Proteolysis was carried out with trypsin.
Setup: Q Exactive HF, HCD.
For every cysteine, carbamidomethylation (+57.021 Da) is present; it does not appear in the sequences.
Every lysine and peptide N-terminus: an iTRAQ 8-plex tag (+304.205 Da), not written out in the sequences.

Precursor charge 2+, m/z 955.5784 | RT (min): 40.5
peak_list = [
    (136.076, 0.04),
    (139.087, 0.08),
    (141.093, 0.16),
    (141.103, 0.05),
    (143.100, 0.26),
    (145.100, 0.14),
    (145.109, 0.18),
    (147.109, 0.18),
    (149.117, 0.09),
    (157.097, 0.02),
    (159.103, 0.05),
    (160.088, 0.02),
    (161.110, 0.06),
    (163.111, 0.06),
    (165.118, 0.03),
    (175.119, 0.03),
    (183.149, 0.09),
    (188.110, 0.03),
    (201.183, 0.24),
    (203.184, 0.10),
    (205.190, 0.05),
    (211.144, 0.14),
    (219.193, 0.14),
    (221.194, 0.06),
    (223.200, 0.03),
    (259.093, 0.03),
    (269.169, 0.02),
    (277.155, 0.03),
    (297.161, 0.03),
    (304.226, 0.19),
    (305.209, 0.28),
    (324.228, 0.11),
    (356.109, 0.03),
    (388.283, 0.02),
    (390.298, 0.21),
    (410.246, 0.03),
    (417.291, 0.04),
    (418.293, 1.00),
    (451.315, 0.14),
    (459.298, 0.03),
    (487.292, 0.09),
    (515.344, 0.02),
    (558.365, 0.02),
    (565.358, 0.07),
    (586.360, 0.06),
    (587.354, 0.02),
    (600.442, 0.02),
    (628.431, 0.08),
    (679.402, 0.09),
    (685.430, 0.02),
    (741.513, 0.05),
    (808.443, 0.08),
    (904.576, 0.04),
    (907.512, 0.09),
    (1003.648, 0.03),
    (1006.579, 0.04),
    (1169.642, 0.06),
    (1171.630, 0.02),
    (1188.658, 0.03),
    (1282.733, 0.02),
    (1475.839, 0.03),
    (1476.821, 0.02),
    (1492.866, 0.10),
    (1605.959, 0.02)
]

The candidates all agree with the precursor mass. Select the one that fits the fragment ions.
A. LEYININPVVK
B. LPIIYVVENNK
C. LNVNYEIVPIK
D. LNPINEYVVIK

B fits best. Count the b and y ions that match: 3 for A, 15 for B, 3 for C and 3 for D.

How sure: 99%
Assignments: 136.08 (immonium Y); 305.21 (tag ion); 324.23 (internal-PII); 390.30 (a1); 418.29 (b1); 451.32 (y1); 487.29 (internal-PIIY); 515.34 (b2); 565.36 (y2); 586.36 (internal-PIIYV); 600.44 (a3); 628.43 (b3); 679.40 (y3); 685.43 (internal-PIIYVV); 741.51 (b4); 808.44 (y4); 904.58 (b5); 907.51 (y5); 1003.65 (b6); 1006.58 (y6); 1169.64 (y7); 1282.73 (y8); 1475.84 (y10-NH3); 1492.87 (y10)